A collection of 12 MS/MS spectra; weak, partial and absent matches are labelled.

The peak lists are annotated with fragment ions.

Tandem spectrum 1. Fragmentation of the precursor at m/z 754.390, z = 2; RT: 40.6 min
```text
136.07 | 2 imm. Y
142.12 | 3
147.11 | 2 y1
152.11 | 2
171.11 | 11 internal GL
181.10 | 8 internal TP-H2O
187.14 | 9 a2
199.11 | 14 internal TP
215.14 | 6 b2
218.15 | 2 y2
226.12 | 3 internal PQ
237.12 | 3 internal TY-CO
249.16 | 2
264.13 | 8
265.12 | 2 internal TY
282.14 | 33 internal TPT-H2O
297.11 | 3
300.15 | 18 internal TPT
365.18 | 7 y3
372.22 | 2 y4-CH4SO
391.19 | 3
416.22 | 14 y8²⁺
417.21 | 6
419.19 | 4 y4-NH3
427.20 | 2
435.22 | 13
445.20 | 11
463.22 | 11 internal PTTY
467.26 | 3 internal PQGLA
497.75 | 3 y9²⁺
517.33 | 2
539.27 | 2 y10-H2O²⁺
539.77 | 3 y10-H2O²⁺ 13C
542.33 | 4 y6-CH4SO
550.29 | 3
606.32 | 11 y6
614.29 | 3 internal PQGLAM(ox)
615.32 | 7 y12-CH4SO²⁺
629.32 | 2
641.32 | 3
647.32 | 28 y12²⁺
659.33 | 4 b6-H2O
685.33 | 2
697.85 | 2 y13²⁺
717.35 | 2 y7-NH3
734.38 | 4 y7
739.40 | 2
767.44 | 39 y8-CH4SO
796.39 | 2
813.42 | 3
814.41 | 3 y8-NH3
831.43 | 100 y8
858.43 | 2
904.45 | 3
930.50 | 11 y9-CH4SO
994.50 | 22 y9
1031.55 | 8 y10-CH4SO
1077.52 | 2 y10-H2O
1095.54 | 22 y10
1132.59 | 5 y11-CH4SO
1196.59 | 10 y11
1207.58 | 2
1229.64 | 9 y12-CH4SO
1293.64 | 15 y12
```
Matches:
* LTPTTYPQGLAM(ox)AK (75%)
Neutral mass: 1506.765 Da

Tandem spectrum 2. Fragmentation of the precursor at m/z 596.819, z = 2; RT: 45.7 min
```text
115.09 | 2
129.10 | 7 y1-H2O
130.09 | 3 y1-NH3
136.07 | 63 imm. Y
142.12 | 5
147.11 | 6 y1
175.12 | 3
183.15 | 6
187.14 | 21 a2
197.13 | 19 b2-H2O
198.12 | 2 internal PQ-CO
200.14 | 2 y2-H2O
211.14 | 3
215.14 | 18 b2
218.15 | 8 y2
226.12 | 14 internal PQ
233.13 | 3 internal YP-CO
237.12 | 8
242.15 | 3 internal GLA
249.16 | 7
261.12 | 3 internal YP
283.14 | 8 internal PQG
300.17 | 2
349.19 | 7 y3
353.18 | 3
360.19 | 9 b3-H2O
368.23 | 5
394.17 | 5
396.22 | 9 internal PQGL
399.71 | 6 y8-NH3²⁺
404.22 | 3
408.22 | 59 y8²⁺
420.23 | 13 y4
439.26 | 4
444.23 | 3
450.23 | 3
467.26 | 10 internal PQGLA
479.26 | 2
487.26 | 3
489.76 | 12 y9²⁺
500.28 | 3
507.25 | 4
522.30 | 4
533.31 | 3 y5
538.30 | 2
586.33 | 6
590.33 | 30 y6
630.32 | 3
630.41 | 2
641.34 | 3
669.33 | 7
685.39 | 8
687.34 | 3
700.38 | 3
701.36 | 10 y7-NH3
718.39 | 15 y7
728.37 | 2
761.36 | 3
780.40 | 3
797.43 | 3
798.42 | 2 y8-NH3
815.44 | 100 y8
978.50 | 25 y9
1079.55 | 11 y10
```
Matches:
* ITYPQGLAMAK (99%)
Theoretical neutral mass: 1191.6322 Da; Explained intensity: 80%; Neutral mass: 1191.623 Da; Order taken from the database: none

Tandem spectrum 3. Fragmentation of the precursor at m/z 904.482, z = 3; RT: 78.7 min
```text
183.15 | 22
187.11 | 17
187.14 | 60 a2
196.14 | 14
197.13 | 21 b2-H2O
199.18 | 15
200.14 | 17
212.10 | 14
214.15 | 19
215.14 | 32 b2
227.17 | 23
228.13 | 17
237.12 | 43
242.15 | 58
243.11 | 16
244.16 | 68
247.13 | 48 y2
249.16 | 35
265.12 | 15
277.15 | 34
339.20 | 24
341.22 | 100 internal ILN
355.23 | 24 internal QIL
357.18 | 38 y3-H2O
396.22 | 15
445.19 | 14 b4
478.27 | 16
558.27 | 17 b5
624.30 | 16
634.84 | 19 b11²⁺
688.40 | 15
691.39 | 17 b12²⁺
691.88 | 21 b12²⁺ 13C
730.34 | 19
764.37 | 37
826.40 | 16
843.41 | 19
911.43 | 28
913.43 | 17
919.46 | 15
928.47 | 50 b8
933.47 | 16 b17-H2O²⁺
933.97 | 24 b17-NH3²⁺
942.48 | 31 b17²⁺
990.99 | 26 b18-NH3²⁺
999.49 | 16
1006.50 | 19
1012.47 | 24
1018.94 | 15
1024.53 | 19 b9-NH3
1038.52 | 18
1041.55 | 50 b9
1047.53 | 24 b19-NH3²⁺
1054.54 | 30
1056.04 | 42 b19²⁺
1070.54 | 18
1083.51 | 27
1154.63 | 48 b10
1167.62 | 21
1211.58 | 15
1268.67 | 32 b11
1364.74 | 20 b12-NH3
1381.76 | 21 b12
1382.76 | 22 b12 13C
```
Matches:
* TIDDLKNQILNLTTDNANILLQID (90%)
Theoretical neutral mass: 2710.4389 Da; Explained intensity: 49%; Neutral mass: 2710.424 Da; Order taken from the database: T1-I2, K6-Q8, T13-A17, N18-I19, L20-Q22, I23-D24

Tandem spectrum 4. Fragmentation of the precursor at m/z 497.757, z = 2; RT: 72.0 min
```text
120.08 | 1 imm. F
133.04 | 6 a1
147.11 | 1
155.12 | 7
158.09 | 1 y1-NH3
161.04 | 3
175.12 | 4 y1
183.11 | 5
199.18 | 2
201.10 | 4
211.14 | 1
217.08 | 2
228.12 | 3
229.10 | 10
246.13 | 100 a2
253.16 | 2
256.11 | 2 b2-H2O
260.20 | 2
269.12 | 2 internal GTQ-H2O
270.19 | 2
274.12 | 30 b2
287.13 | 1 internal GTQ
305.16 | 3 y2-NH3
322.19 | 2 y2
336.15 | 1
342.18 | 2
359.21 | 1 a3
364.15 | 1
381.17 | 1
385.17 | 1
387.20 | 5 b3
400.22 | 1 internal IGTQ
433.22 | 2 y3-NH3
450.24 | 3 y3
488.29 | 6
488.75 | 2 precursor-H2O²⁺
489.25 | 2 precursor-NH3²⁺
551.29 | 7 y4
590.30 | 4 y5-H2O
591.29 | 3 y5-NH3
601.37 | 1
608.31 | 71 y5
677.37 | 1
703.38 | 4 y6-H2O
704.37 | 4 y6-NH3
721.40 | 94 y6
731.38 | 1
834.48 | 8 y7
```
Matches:
* C(cam)LIGTQFR (99%)
Theoretical neutral mass: 993.5066 Da; Explained intensity: 86%; Neutral mass: 993.499 Da; Order taken from the database: none

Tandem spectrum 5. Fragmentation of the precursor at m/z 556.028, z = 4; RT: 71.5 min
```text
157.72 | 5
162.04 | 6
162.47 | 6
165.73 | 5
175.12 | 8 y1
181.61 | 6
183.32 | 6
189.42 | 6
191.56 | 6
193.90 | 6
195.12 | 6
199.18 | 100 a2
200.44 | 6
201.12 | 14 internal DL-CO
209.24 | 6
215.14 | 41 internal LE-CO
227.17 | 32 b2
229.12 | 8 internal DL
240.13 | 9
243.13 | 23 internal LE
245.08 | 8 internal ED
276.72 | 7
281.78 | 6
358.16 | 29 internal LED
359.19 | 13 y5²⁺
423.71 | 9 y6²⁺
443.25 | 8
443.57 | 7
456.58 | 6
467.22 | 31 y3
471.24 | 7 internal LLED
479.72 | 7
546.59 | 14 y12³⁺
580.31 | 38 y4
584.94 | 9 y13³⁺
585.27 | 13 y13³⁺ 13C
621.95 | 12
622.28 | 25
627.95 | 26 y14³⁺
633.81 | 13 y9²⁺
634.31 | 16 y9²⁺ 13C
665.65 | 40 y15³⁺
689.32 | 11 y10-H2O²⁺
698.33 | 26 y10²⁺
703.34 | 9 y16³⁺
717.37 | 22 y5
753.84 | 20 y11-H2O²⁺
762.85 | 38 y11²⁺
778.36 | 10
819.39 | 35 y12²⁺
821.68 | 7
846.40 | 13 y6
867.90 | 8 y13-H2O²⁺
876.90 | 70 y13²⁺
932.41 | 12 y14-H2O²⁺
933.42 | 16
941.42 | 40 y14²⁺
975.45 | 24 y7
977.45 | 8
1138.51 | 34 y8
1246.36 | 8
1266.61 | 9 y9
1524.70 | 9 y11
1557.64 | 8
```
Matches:
* LLLEDLEEKYEEHLYER (75%)
Neutral mass: 2220.083 Da

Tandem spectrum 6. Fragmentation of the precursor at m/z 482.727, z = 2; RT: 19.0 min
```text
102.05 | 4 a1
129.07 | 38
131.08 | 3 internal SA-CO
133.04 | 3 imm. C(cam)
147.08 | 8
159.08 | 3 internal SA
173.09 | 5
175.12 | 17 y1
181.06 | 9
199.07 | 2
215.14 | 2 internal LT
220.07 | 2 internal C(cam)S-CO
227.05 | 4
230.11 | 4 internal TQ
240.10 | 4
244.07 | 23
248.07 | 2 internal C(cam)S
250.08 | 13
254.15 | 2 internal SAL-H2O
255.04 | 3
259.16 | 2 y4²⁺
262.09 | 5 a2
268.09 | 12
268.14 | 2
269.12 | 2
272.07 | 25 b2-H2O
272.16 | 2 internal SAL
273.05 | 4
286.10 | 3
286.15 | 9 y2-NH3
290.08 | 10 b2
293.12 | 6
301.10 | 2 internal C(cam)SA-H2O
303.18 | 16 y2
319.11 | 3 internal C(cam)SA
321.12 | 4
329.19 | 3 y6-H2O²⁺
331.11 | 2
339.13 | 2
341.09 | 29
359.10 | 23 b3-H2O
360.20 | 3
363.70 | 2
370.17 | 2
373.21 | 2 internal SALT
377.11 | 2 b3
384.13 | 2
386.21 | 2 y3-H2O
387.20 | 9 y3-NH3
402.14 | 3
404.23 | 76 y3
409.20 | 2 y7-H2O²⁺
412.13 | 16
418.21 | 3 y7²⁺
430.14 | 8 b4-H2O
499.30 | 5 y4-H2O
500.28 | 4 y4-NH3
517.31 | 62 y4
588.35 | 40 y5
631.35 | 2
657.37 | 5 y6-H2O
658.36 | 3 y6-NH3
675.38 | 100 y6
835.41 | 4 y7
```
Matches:
* EC(cam)SALTQR (99%)
Theoretical neutral mass: 963.4444 Da; Explained intensity: 70%; Neutral mass: 963.439 Da; Order taken from the database: none

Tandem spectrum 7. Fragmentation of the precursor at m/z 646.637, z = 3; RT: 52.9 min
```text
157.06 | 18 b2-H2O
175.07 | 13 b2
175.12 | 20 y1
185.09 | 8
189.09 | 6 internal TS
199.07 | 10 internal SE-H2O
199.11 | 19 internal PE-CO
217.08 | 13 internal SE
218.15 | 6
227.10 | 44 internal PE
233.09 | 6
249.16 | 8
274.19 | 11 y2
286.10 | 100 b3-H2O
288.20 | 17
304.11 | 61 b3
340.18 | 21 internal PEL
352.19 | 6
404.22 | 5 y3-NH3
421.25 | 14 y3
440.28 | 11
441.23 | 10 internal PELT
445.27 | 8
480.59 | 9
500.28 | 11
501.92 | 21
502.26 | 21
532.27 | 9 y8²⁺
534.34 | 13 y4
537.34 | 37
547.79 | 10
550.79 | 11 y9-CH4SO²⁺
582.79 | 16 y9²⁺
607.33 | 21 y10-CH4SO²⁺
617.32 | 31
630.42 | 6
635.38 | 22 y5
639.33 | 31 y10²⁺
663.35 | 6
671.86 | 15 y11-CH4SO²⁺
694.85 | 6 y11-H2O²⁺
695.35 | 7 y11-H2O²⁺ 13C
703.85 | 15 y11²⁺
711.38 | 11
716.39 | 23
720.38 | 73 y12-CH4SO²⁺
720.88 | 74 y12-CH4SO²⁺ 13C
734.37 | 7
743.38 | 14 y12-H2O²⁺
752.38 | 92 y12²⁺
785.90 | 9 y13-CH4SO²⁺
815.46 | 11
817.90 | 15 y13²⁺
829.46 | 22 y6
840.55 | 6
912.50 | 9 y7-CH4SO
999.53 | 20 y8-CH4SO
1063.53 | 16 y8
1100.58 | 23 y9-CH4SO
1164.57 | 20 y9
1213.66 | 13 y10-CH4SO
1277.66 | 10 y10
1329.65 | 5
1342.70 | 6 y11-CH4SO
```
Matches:
* SSEMPELTSM(ox)H(cam)TLFVR (90%)
Theoretical neutral mass: 1936.9023 Da; Explained intensity: 77%; Neutral mass: 1936.889 Da; Order taken from the database: S9-M10

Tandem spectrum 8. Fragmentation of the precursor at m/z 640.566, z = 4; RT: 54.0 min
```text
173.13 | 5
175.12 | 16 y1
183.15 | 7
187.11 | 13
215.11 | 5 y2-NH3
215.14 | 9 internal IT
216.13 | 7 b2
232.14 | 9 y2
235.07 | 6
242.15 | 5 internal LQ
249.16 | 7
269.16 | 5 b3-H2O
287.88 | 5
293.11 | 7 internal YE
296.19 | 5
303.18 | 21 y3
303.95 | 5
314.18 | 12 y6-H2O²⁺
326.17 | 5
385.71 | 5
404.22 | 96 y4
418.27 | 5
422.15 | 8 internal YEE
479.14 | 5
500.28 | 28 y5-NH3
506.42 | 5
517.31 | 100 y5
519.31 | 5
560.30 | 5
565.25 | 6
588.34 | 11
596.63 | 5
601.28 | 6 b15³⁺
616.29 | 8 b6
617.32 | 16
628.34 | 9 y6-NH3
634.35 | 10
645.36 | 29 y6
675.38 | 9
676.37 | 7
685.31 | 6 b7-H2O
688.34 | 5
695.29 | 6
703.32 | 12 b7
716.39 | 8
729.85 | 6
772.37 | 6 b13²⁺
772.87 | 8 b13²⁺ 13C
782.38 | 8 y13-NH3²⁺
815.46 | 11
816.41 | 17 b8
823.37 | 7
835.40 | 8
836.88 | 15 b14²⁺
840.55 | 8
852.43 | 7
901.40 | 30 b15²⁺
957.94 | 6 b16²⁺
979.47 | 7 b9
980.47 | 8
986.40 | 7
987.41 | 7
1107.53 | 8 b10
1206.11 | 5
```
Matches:
* SKAEAESLYQSK(cm)YEELQITAGR (70%)
Neutral mass: 2558.235 Da

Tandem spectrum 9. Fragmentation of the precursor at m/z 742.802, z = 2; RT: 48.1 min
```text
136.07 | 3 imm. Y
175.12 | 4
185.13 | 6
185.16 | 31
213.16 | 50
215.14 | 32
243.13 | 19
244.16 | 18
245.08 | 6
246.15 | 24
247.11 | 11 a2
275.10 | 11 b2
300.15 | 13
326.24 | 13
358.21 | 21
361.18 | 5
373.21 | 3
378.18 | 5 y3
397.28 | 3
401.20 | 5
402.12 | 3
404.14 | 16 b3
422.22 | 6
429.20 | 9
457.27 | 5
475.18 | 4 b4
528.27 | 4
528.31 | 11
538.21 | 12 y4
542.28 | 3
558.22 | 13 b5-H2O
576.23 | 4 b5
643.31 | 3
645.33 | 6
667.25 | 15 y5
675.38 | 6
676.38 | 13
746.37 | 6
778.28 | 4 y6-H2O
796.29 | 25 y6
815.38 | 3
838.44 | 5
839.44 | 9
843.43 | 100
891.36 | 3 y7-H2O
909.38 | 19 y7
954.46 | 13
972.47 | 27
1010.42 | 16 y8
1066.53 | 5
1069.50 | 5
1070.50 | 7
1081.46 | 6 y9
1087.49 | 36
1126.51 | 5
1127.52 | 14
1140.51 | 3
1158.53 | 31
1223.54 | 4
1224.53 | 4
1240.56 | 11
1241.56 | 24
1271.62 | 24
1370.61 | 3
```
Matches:
* (pyro)-EYEATLEEC(cam)C(cam)AK (75%)
Neutral mass: 1483.589 Da

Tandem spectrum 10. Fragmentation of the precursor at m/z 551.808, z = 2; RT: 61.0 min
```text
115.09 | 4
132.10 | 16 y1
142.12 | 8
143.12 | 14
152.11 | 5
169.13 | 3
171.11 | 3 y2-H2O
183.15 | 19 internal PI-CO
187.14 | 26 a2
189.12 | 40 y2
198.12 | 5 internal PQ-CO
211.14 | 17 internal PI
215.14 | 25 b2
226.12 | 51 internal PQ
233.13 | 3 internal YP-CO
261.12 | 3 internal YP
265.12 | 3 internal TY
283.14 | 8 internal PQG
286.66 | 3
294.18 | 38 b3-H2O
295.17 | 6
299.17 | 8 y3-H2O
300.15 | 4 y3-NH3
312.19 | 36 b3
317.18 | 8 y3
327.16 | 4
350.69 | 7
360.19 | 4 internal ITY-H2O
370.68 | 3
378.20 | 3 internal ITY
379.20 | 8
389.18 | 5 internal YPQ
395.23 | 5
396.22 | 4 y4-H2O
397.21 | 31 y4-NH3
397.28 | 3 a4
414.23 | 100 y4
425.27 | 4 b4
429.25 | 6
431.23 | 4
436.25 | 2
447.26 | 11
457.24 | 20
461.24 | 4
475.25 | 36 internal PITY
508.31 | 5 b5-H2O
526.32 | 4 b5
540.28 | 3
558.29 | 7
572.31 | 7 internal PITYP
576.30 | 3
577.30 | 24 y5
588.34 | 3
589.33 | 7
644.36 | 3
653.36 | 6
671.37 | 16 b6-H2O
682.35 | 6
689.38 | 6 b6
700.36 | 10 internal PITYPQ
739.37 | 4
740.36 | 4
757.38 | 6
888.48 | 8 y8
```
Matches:
* LTPITYPQGL (99%)
Theoretical neutral mass: 1101.6070 Da; Explained intensity: 78%; Neutral mass: 1101.601 Da; Order taken from the database: L1-T2

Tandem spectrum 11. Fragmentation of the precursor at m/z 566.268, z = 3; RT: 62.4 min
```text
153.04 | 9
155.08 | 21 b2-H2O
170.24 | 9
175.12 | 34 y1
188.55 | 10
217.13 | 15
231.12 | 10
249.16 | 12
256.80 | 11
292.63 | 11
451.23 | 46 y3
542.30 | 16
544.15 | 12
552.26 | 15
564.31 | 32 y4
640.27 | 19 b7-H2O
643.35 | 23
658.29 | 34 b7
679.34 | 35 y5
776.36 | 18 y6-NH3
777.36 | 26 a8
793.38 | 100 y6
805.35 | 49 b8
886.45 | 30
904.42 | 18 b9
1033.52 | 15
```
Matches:
* ATGIMN(-nh3)SFVNDIFER (65%)
Neutral mass: 1695.782 Da

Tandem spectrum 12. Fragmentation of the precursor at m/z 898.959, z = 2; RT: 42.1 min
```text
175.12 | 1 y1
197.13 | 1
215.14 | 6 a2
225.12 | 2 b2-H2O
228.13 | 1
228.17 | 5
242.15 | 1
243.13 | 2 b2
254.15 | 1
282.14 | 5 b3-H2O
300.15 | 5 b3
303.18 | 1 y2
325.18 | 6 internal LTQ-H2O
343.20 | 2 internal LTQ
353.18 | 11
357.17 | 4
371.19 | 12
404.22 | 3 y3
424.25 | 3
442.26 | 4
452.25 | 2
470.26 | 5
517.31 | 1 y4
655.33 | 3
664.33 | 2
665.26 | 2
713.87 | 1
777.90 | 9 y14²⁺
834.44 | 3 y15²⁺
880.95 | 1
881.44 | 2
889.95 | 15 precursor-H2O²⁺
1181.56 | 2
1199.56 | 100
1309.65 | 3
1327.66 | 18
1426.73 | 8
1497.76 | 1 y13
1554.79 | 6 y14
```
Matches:
* EIGSVKYLECSALTQR (90%)
Theoretical neutral mass: 1795.9138 Da; Explained intensity: 27%; Neutral mass: 1795.903 Da; Order taken from the database: S4-A12

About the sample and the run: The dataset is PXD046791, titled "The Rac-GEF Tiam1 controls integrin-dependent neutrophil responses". Sampled organism(s): Mus musculus. The study asks how the Rac-GEF Tiam1 controls neutrophil adhesion, migration and effector responses. Proteins binding nucleotide-free GST-Rac1-G15A were pulled down from fMLP-stimulated wild type and Tiam1 knockout mouse neutrophils and identified by mass spectrometry. Sample conditions: material: neutrophils; treatment: fMLP; bait GST-Rac1-G15A; extract: GST-Rac1-G15A pull-down, high-pH reversed-phase fractions. Protease: trypsin. Spectra from Orbitrap Fusion Lumos, fragmentation method HCD.